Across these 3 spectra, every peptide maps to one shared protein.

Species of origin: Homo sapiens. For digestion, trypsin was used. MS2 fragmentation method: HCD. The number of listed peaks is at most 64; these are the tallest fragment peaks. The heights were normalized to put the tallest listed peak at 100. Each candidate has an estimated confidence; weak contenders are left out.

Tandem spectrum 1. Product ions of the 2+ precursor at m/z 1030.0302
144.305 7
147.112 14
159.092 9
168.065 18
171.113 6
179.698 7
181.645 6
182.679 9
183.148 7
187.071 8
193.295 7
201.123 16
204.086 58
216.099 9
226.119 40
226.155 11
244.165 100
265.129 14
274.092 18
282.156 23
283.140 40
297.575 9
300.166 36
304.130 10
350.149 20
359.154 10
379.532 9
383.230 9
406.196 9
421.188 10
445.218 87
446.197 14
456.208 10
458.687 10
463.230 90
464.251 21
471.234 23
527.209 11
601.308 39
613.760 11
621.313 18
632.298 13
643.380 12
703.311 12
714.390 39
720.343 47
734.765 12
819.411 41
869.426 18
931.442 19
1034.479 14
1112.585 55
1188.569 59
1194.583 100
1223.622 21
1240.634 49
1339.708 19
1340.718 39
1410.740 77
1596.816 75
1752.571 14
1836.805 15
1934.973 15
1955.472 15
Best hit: GNKYWAVQGQNVLHGYPK [99%]
Assignments: 147.11 y1, 159.09 imm W, 171.11 internal-AV, 226.16 y2-H2O, 244.17 y2, 282.16 b3-H2O, 283.14 b3-NH3, 300.17 b3, 350.15 internal-YW, 421.19 internal-YWA, 445.22 b4-H2O, 446.20 b4-NH3, 463.23 b4, 464.25 y4, 471.23 internal-LHGY, 601.31 y5, 703.31 b6-NH3, 714.39 y6, 720.34 b6, 819.41 b7, 1112.59 y10, 1223.62 y11-NH3, 1240.63 y11, 1339.71 y12, 1410.74 y13, 1596.82 y14

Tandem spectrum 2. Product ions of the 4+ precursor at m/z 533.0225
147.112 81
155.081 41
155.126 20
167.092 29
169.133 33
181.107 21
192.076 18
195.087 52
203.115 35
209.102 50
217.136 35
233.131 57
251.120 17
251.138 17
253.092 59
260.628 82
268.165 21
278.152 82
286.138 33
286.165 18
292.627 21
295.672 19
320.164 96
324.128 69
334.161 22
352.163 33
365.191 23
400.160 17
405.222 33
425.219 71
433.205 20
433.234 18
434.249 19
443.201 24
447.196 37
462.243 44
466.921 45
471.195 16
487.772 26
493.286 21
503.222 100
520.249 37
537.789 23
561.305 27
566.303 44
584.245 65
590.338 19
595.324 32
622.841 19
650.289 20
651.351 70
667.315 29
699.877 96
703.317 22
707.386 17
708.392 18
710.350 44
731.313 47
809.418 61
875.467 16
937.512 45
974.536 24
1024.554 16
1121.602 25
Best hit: M(ox)IAHDFPGIGHKVDAVFMK [99%]
Assignments: 147.11 y1, 155.08 internal-PG, 167.09 internal-GH-CO, 181.11 internal-AH-CO, 195.09 internal-GH, 209.10 internal-AH, 233.13 a2, 253.09 internal-HD, 268.17 b3-CH4SO, 278.15 y2, 286.14 internal-VDA, 292.63 b5 2+, 324.13 internal-AHD, 365.19 internal-GIGH, 400.16 internal-HDF, 405.22 b4-CH4SO, 425.22 y3, 433.21 internal-DAVF, 443.20 b8 2+, 462.24 internal-PGIGH, 466.92 y13 3+, 471.20 internal-AHDF, 520.25 b5-CH4SO, 537.79 y9 2+, 566.30 y10 2+, 584.25 b5, 590.34 internal-PGIGHK, 595.32 y5, 622.84 y11 2+, 651.35 y12 2+, 667.32 b6-CH4SO, 699.88 y13 2+, 703.32 a6, 710.35 y6, 731.31 b6, 809.42 y7, 937.51 y8

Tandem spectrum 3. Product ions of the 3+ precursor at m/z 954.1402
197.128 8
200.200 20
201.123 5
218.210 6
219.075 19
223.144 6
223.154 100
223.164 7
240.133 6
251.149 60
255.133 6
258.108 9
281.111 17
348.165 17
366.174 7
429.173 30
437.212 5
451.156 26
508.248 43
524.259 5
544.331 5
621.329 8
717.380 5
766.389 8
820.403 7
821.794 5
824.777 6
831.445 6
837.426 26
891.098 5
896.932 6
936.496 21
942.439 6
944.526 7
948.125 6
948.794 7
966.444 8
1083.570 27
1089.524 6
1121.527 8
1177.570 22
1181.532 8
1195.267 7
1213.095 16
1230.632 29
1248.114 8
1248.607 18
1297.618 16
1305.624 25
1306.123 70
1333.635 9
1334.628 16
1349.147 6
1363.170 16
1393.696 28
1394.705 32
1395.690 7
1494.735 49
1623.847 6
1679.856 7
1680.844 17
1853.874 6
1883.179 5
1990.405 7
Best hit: HIDAALSEENTGKTYFFVANKYWR [99%]
Assignments: 201.12 internal-LS, 223.15 a2, 251.15 b2, 258.11 internal-DAA, 348.17 b3-H2O, 366.17 b3, 437.21 b4, 508.25 b5, 524.26 y3, 621.33 b6, 766.39 y5, 820.40 y6-NH3, 837.43 y6, 936.50 y7, 948.13 prec-H2O 3+, 966.44 b9, 1083.57 y8, 1181.53 b11, 1230.63 y9, 1248.11 y21 2+, 1248.61 y21 2+ iso1, 1305.62 y22 2+, 1306.12 y22 2+ iso1, 1334.63 b23-H2O 2+, 1393.70 y10, 1394.71 y10 iso1, 1494.74 y11, 1679.86 y13

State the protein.
Interstitial collagenase (MMP1, P03956).

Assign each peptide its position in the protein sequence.
GNKYWAVQGQNVLHGYPK (345-362), HIDAALSEENTGKTYFFVANKYWR (376-399), MIAHDFPGIGHKVDAVFMK (414-432).

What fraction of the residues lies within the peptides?
Coverage by residue: 61 of 469 (13%).